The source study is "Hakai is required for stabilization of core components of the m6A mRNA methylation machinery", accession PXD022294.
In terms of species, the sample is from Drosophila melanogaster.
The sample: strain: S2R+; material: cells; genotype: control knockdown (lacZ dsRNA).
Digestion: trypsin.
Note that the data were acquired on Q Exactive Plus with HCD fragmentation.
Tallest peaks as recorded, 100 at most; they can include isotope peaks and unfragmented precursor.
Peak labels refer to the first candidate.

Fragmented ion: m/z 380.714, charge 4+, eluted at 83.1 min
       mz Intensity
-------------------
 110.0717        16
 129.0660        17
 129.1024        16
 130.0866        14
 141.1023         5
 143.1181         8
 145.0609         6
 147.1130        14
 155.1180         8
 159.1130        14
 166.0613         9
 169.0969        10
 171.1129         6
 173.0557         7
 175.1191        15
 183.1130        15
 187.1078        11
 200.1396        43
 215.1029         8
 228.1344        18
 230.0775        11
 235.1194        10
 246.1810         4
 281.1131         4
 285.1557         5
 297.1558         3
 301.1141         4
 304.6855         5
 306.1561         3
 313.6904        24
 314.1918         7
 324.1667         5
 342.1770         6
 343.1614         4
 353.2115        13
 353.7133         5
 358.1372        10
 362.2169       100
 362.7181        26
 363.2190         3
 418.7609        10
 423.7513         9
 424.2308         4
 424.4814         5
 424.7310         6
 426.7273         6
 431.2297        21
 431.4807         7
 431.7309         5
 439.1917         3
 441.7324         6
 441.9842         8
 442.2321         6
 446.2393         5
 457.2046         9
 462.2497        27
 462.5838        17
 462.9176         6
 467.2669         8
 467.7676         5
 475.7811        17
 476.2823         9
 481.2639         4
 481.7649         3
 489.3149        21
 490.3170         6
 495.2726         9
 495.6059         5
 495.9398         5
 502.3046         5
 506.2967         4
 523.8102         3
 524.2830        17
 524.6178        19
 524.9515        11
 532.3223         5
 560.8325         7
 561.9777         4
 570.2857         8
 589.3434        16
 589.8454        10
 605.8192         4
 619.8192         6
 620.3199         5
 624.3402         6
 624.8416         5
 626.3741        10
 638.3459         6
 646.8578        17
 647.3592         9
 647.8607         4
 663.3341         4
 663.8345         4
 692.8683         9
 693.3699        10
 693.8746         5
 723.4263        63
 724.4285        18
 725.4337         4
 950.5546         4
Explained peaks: imm(H) 110.0717, b2+ 129.0660, int AV-CO 143.1181, int DG-CO 145.0609, int SV-CO 159.1130, int SV-H2O 169.0969, int AV 171.1129, int DG 173.0557, y1+ 175.1191, int SV 187.1078, a3+ 200.1396, int VD 215.1029, b3+ 228.1344, int DGG 230.0775, int PH 235.1194, int GLN 285.1557, y5-H2O++ 304.6855, int HSV-H2O 306.1561, y5++ 313.6904, y5++ isotope 314.1918, int HSV 324.1667, int GGLN 342.1770, b4+ 343.1614, y6-H2O++ 353.2115, y6-H2O++ isotope 353.7133, y6++ 362.2169, y6++ isotope 362.7181, y6++ 2nd isotope 363.2190, y7++ 418.7609, b6-H2O+ 439.1917, b6+ 457.2046, int NIPH 462.2497, y8-NH3++ 467.2669, y8-NH3++ isotope 467.7676, y8++ 475.7811, y8++ isotope 476.2823, y4+ 489.3149, y4+ isotope 490.3170, y9-NH3++ 523.8102, y9++ 532.3223, y10++ 560.8325, b7+ 570.2857, y11++ 589.3434, y11++ isotope 589.8454, y5+ 626.3741, y12-NH3++ 638.3459, y12++ 646.8578, y12++ isotope 647.3592, y12++ 2nd isotope 647.8607, y6+ 723.4263, y6+ isotope 724.4285, y6+ 2nd isotope 725.4337, y8+ 950.5546
Peptide call: GAVDGGLNIPHSVKR, secure
PTMs: none; Formula: C65H110N22O20; Monoisotopic mass: 1518.8267 Da; Explained intensity: 66%; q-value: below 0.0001; Protein match: Large ribosomal subunit protein uL18 (RpL5, Q9W5R8); Residues: 165-179; Precursor neutral mass: 1518.827 Da; Stretches of unproven order: G1-A2, S12-K14